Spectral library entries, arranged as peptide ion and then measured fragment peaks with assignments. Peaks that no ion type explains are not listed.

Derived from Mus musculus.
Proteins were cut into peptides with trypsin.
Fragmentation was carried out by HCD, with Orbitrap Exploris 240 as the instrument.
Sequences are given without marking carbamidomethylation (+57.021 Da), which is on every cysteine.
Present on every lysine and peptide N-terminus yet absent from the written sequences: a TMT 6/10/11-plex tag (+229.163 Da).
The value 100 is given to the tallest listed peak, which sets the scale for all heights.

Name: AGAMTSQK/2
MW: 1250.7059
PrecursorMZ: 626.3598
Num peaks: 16
230.170 100 whole tag
273.213 7 a1
301.207 9 b1
358.229 9 b2
376.276 49 y1
401.271 6 a3
429.265 11 b3
560.306 10 b4
591.367 12 y3
617.850 6 parent-17^2
661.353 8 b5
692.414 12 y4
748.387 7 b6
823.456 8 y5
876.444 5 b7
951.514 14 y7
Confidence: 0.99

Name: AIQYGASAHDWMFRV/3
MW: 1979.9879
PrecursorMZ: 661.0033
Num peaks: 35
110.071 100 imm H
120.081 10 imm F
136.076 45 imm Y
159.091 24 imm W
181.108 6 internal AH-28
209.103 4 internal AH
230.170 17 whole tag
253.093 12 internal HD
257.161 4 y2-17
273.212 4 a1
301.207 13 b1
302.113 5 internal DW
386.296 5 a2
414.291 26 b2
421.256 4 y3
495.734 13 y7^2
514.353 5 a3
542.350 59 b3
552.295 7 y4
622.317 11 b10^2
677.418 4 a4
705.413 15 b4
738.374 40 y5
762.434 31 b5
805.476 6 a6
833.471 20 b6
853.402 38 y6
892.508 5 a7
902.493 8 b7-18
920.503 21 b7
990.460 14 y7
991.542 12 b8
1061.498 5 y8
1148.529 8 y9
1276.589 6 y11
Confidence: 0.99

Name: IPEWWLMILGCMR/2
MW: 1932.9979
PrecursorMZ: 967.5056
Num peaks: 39
112.087 2 imm R-17
159.091 7 imm W
175.119 8 y1
199.107 2 internal PE-28
227.102 9 internal PE
230.170 100 whole tag
289.132 3 y2-17
306.159 2 y2
315.259 52 a1
343.254 43 b1
345.171 2 internal WW-28
373.165 3 internal WW
413.181 12 internal PEW
431.209 2 internal WLM
449.163 2 y3-17
466.188 2 y3
486.251 2 internal WWL
506.184 3 y4-17
523.210 6 y4
541.354 2 a3
569.349 7 b3
599.261 6 internal PEWW
619.268 3 y5-17
636.295 6 y5
712.344 7 internal PEWWL
727.431 3 a4
749.378 6 y6
755.427 6 b4
843.385 7 internal PEWWLM
880.419 13 y7
941.506 7 b5
993.502 13 y8
1054.590 5 b6
1179.583 13 y9
1185.630 5 b7
1298.714 2 b8
1365.661 15 y10
1494.706 4 y11
1591.757 75 y12
Confidence: 0.99

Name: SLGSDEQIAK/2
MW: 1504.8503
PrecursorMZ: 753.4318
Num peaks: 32
230.170 100 whole tag
289.207 13 a1
317.202 40 b1
376.275 45 y1
389.129 3 internal GSDE
402.291 12 a2
412.274 3 b2-18
430.286 21 b2
447.312 48 y2
487.307 15 b3
546.343 4 a4
560.396 23 y3
574.339 10 b4
671.355 3 b5-18
671.426 4 y4-17
688.454 18 y4
689.365 64 b5
744.426 17 parent-18^2
790.414 8 a6
799.486 6 y5-18
817.497 35 y5
818.408 30 b6
918.471 16 a7
928.456 3 b7-18
932.524 8 y6
946.467 64 b7
1019.557 9 y7
1031.556 8 a8
1059.551 37 b8
1076.578 29 y8
1130.588 24 b9
1189.663 19 y9
Confidence: 0.99

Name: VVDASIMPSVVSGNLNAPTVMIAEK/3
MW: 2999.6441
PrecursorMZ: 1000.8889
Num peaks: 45
167.081 12 internal PS-18
181.097 7 internal PT-18
185.092 6 internal PS
199.107 5 internal PT
228.134 3 internal NL
230.170 16 whole tag
259.103 4 internal SGN
266.150 13 internal PSV-18
280.165 7 y3-17^2
284.160 9 internal PSV
298.176 8 internal PTV
301.243 3 a1
329.238 9 b1
372.188 5 internal SGNL
376.275 23 y1
383.229 6 internal PSVV
428.307 9 b2
429.216 7 internal SIMP
505.318 20 y2
543.333 19 b3
576.355 41 y3
614.371 10 b4
673.407 3 a5
683.392 13 b5-18
689.438 24 y4
701.402 45 b5
786.495 9 a6
796.476 19 b6-18
814.486 74 b6
820.479 31 y5
917.531 4 a7
919.548 10 y6
945.527 100 b7
1020.596 5 y7
1099.640 3 y8-18
1111.601 9 b9-18
1117.648 65 y8
1129.611 9 b9
1188.686 14 y9
1210.670 6 b10-18
1228.680 11 b10
1302.728 17 y10
1327.749 9 b11
1415.800 3 y11
1586.867 3 y13
Confidence: 0.99